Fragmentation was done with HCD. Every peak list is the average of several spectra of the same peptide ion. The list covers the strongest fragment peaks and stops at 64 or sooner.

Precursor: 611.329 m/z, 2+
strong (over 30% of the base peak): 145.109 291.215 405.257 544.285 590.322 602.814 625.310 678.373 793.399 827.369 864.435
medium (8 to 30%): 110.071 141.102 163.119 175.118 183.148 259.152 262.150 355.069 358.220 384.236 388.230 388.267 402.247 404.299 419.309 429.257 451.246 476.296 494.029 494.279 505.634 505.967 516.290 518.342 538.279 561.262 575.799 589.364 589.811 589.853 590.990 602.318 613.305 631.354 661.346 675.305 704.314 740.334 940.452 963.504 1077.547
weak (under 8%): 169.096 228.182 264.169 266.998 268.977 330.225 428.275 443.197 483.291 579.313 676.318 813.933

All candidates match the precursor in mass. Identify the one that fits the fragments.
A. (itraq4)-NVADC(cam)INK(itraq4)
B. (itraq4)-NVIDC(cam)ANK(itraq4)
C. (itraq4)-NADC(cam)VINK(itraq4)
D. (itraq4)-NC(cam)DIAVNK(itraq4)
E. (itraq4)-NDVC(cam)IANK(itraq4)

A fits best. For the b and y ions, the match counts are 12 for A, 7 for B, 6 for C, 5 for D and 6 for E.

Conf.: 0.99
Interpreted peaks: 145.109 tag ion; 259.152 b1; 291.215 y1; 330.225 a2; 358.220 b2; 388.230 y2-NH3; 405.257 y2; 429.257 b3; 516.290 a4; 518.342 y3; 544.285 b4; 602.318 parent-H2O 2+; 602.814 parent-NH3 2+; 661.346 y4-NH3; 676.318 a5; 678.373 y4; 704.314 b5; 793.399 y5; 864.435 y6; 963.504 y7